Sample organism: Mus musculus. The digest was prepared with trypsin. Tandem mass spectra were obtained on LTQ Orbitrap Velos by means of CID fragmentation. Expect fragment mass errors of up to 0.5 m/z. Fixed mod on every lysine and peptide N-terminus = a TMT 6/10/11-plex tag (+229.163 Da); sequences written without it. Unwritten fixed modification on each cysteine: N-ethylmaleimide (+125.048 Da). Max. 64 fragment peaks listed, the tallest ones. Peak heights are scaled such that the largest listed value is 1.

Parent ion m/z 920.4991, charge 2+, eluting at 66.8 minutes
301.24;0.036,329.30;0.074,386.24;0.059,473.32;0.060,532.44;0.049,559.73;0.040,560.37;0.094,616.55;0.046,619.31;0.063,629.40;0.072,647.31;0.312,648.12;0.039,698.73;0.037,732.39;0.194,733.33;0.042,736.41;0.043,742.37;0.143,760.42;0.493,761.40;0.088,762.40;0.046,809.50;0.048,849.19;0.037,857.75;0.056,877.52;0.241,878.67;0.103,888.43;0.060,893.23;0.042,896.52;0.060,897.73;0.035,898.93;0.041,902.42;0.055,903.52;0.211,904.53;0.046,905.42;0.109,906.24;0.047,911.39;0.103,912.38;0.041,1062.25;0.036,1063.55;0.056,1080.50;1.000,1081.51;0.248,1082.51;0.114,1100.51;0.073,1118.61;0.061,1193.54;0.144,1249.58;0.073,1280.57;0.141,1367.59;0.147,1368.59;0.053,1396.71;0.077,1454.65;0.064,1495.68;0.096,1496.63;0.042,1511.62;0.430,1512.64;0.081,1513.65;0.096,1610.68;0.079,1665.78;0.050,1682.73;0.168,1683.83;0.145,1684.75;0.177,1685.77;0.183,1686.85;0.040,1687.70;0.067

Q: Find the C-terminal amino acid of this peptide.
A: Arginine (R)

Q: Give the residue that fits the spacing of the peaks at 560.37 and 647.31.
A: It works out to 86.94, which fits serine (S) (residue mass 87.03).

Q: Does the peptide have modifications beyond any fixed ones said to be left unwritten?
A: No, there is none to report.

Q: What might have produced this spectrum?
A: VGSSSLPSSSMFVLGR
Match confidence: 99%
Alternative assignments: n/a

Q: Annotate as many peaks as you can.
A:
- 809.50: y7
- 896.52: y8
- 1080.50: y10
- 1193.54: y11
- 1280.57: y12
- 1367.59: y13
- 1454.65: y14
- 1511.62: y15
- 329.30: b1
- 386.24: b2
- 473.32: b3
- 560.37: b4
- 647.31: b5
- 760.42: b6
- 1118.61: b10
- 1249.58: b11
- 1396.71: b12
- 1495.68: b13
- 1665.78: b15
- 1063.55: y10-17
- 629.40: b5-18
- 742.37: b6-18
- 1100.51: b10-18
- 301.24: a1
- 619.31: a5
- 732.39: a6
- 911.39: precursor-18^2+
- 648.12: b5 M+1
- 761.40: b6 M+1
- 1081.51: y10 M+1
- 1496.63: b13 M+1
- 1512.64: y15 M+1

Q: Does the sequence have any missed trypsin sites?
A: Zero.

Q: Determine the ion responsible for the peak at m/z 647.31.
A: Ion: b5. m/z: 647.31. Corresponds to the first 5 residues (VGSSS), charge 1+.

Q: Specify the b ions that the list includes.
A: b1, b2, b3, b4, b5, b6, b10, b11, b12, b13 and b15.